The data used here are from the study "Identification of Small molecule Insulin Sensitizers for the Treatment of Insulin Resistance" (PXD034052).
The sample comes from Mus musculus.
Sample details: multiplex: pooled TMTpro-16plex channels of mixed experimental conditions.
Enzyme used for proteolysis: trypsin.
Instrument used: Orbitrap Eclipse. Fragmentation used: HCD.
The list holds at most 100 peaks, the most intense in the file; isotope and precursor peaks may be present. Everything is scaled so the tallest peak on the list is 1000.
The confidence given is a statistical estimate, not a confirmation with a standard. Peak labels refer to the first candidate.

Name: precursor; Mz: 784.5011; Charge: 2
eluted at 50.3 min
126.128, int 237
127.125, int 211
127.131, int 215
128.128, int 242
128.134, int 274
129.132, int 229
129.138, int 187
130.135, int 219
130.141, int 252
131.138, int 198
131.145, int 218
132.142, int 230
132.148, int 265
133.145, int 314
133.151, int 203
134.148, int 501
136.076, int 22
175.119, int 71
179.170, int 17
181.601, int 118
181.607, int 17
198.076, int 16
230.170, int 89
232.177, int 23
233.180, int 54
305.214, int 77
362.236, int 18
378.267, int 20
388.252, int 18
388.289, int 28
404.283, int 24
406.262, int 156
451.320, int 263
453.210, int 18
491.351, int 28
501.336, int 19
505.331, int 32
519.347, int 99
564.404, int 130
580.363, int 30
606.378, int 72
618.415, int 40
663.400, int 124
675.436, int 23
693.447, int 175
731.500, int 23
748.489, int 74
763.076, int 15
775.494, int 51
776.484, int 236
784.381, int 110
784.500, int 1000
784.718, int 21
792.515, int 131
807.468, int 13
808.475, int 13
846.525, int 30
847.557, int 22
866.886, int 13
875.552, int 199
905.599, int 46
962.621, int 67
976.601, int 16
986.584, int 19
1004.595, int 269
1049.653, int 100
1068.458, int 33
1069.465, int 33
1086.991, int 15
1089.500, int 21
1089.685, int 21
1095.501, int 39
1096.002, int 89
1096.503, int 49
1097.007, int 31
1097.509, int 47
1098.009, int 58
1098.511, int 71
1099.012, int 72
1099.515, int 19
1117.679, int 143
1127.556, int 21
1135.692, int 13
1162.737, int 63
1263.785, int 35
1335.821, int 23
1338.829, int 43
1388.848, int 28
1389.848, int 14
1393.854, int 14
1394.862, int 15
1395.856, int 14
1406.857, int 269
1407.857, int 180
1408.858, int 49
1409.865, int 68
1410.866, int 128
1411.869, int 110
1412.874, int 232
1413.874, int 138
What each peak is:
451.320 → y1
564.404 → y2
693.447 → y3
792.515 → y4
905.599 → y5
962.621 → y6
1049.653 → y7
1162.737 → y8
406.262 → b1
519.347 → b2
606.378 → b3
663.400 → b4
776.484 → b5
875.552 → b6
1004.595 → b7
1117.679 → b8
675.436 → y3-H2O
388.252 → y4-NH3^2
501.336 → b2-H2O
986.584 → b7-H2O
378.267 → a1
491.351 → a2
748.489 → a5
847.557 → a6
976.601 → a7
1089.685 → a8
775.494 → parent-H2O^2
784.500 → parent^2
305.214 → intact tag
126.128 → reporter ion
127.125 → reporter ion
127.131 → reporter ion
128.128 → reporter ion
128.134 → reporter ion
129.132 → reporter ion
129.138 → reporter ion
130.135 → reporter ion
130.141 → reporter ion
131.138 → reporter ion
131.145 → reporter ion
132.142 → reporter ion
132.148 → reporter ion
133.145 → reporter ion
133.151 → reporter ion
134.148 → reporter ion
Ranking:
* (+304.21)-TLSGLVEIK(+304.21) - confident, 99%
Mods: a TMTpro tag on the N-terminus and a TMTpro tag on K9 | Elemental formula: C59[13C]14H128N12[15N]4O20 | Calculated monoisotopic mass: 1566.9842 Da | Precursor error: +2.2 ppm | Backbone bonds with an ion: 8 of 8 | Protein: Anamorsin (Ciapin1, Q8WTY4) | Order taken from the database: none